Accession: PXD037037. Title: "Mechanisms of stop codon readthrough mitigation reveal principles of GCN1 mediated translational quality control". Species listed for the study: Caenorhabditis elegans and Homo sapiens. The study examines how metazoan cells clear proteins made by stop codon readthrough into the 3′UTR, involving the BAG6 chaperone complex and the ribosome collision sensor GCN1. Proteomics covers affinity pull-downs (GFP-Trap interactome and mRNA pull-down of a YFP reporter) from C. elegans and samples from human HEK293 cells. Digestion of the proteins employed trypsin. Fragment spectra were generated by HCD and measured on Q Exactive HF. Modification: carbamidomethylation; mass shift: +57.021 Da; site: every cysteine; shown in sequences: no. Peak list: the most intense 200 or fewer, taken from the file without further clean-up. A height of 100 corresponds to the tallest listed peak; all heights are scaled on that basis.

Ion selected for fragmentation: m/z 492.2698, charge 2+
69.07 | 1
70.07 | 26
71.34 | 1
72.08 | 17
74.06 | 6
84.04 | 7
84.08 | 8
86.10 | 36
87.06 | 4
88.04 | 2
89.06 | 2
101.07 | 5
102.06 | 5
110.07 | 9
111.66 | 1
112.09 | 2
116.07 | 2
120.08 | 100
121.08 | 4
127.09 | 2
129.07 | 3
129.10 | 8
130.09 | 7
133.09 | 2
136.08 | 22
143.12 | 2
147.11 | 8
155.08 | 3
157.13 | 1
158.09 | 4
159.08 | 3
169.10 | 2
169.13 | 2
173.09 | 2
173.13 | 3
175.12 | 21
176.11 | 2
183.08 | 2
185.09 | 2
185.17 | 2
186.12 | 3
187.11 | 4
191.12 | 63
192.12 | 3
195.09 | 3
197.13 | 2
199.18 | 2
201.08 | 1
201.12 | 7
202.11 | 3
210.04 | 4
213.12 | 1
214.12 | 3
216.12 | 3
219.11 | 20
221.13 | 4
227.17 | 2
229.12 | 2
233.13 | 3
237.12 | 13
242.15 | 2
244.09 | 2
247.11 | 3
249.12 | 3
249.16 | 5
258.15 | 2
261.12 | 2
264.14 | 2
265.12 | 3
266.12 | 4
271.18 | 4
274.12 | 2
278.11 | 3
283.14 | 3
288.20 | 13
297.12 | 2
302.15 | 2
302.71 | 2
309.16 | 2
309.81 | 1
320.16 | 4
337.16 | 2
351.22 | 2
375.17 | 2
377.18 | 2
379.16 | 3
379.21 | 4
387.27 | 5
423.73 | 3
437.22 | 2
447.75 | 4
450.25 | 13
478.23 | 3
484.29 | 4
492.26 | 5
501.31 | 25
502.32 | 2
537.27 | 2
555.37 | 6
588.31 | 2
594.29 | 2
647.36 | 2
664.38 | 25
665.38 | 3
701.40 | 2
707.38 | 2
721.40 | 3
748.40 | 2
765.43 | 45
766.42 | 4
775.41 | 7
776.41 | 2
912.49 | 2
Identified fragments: y1 = 175.12, y2 = 288.20, y3 = 387.27, y4 = 501.31, y5 = 664.38, y6 = 765.43, y7 = 912.49, b2 = 219.11, b3 = 320.16, y1-17 = 158.09, y2-17 = 271.18, y4-17 = 484.29, y6-17 = 748.40, y7-18^2+ = 447.75, b3-18 = 302.15, a2 = 191.12, internal NV-28 = 186.12, internal NV = 214.12, internal FT-28 = 221.13, internal TY-28 = 237.12, internal TY-18 = 247.11, internal FT = 249.12, internal TY = 265.12, internal YN = 278.11, internal YNV = 377.18, internal TYN = 379.16, internal TYNV = 478.23, imm V = 72.08, imm T = 74.06, imm L/I = 86.10, imm N = 87.06, imm R-17 = 112.09, imm F = 120.08, imm Y = 136.08, imm F iso1 = 121.08, a2 iso1 = 192.12, y4 iso1 = 502.32, y5 iso1 = 665.38
Sequence: AFTYNVLR
Estimated confidence: confident, 99%
Modifications: none; Elemental formula: C46H70N12O12; Theoretical neutral mass: 982.5236 Da; Precursor mass error: +1.5 ppm; Bonds covered: 7 of 7; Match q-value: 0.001; Precursor neutral mass: 982.525 Da; Cleavage: one end was not made by the enzyme; Order not fixed by the main ion series: none